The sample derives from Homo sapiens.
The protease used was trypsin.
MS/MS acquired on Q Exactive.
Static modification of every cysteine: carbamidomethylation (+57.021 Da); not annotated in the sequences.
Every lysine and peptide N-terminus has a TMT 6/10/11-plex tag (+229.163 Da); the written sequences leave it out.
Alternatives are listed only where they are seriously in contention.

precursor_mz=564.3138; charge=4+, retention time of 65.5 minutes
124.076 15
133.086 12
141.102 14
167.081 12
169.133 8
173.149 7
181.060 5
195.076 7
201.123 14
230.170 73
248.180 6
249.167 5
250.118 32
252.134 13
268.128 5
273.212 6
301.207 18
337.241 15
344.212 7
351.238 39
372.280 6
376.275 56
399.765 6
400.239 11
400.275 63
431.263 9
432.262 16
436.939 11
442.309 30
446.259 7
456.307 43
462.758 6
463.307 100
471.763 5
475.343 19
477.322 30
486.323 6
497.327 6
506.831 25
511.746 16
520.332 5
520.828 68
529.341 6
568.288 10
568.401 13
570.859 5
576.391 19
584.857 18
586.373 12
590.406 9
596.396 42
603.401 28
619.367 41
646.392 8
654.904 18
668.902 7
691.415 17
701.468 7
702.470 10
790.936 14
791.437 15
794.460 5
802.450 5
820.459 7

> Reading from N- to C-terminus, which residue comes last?
That is lysine (K).

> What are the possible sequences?
#1 NKPLEQS(+79.97)VEDLSK [firm]

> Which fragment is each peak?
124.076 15 none
133.086 12 none
141.102 14 none
167.081 12 none
169.133 8 none
173.149 7 none
181.060 5 none
195.076 7 none
201.123 14 none
230.170 73 cleaved tag
248.180 6 none
249.167 5 none
250.118 32 none
252.134 13 none
268.128 5 none
273.212 6 none
301.207 18 none
337.241 15 none
344.212 7 b1
351.238 39 b2++
372.280 6 none
376.275 56 y1
399.765 6 b3++
400.239 11 none
400.275 63 none
431.263 9 none
432.262 16 none
436.939 11 none
442.309 30 none
446.259 7 none
456.307 43 b4++
462.758 6 none
463.307 100 y2
471.763 5 none
475.343 19 none
477.322 30 none
486.323 6 none
497.327 6 none
506.831 25 none
511.746 16 none
520.332 5 none
520.828 68 b5++
529.341 6 none
568.288 10 none
568.401 13 internal-KPL
570.859 5 none
576.391 19 y3
584.857 18 b6++
586.373 12 none
590.406 9 none
596.396 42 none
603.401 28 none
619.367 41 b7-H3PO4++
646.392 8 none
654.904 18 none
668.902 7 b8-H3PO4++
691.415 17 y4
701.468 7 b2
702.470 10 none
790.936 14 b10-H3PO4++
791.437 15 b10-H3PO4++ iso1
794.460 5 none
802.450 5 y5-H2O
820.459 7 y5

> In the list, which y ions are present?
y1, y2, y3, y4 and y5.